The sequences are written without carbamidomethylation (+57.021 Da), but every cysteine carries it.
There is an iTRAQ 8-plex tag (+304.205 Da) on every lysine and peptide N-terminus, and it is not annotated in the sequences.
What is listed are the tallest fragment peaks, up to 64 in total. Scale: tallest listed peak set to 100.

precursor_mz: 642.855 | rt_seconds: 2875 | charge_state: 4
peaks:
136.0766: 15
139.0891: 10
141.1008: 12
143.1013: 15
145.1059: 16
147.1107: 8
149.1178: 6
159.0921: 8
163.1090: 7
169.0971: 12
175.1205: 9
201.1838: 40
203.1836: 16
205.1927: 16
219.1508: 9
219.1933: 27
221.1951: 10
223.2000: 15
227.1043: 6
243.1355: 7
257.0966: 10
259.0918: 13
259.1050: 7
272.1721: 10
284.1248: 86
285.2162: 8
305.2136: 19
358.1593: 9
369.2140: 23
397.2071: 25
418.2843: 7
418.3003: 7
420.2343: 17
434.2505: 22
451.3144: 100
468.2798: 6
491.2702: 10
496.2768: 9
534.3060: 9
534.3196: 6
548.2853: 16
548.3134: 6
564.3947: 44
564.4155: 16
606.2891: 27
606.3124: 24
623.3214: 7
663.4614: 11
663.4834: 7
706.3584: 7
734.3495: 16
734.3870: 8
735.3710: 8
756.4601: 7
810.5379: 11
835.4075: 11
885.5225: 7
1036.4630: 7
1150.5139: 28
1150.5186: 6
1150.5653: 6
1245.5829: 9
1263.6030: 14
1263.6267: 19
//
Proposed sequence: EGDQTSNNIPADIVFVLK
Conf.: very high, 99%
Could also be: none close
PTMs: only the fixed ones | Bonds covered: 12 of 17 | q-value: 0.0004 | Neutral mass: 2567.391 Da | Order not shown by the fragments: S6-N7, P10-V14
What each peak is:
ion	m/z
y1	451.3144
y2	564.3947
y3	663.4614
y4	810.5379
b1	434.2505
b2	491.2702
b3	606.3124
b4	734.3495
b5	835.4075
b7	1036.4630
b8	1150.5186
b9	1263.6030
b9-H2O	1245.5829
a4	706.3584
int. IPAD	397.2071

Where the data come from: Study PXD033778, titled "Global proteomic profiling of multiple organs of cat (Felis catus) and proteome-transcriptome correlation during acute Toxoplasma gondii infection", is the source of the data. Taxon: Felis catus. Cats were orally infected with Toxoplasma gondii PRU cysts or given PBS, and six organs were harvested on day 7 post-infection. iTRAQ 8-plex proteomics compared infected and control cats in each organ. Experimental condition: time: 7 days post-infection. Proteolysis was carried out with trypsin. Source instrument: TripleTOF 5600.